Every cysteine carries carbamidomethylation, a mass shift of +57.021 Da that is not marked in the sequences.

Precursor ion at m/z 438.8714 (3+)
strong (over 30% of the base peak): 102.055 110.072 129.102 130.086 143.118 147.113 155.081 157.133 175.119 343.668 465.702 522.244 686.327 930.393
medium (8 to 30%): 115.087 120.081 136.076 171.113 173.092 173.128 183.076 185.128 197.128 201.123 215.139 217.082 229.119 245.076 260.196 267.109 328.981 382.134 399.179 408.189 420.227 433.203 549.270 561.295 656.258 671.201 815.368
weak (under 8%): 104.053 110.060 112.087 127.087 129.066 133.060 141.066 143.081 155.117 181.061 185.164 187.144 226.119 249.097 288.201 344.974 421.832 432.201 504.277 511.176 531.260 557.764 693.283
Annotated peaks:
y1 +K 147.113
y2 +L 260.196
y3 +C 420.227
y4 +E 549.270
y5 +H 686.327
y5²⁺ 343.668
y6 +E 815.368
y6²⁺ 408.189
y7 +D 930.393
y7²⁺ 465.702
y8²⁺ +I 522.244
y9²⁺ +A 557.764
y1-H2O 129.102
y1-NH3 130.086
y4-H2O 531.260
y6-H2O²⁺ 399.179
b2-H2O 183.076
a1 102.055
a2 173.092
int. AA-CO 115.087
int. AA 143.081
int. AI-CO 157.133
int. AI 185.128
int. ID-CO 201.123
int. DE-CO 217.082
int. ID 229.119
int. DE 245.076
int. EH-H2O 249.097
int. EH 267.109
int. DEH 382.134
int. DEHE 511.176
immonium H 110.072
Possible sequences:
  EAAIDEHECLK (firm, 99%)
Mods: only the fixed ones | Theoretical neutral mass: 1313.5922 Da | Mass error: +0.2 ppm | Matched intensity: 66% | Organism: Glycine max | Neutral mass: 1313.592 Da | Order not shown by the fragments: E1-A2

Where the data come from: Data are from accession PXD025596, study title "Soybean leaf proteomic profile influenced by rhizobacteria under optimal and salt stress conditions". Taxonomy: Glycine max. The digesting enzyme was trypsin. For these measurements the instrument was Q Exactive HF.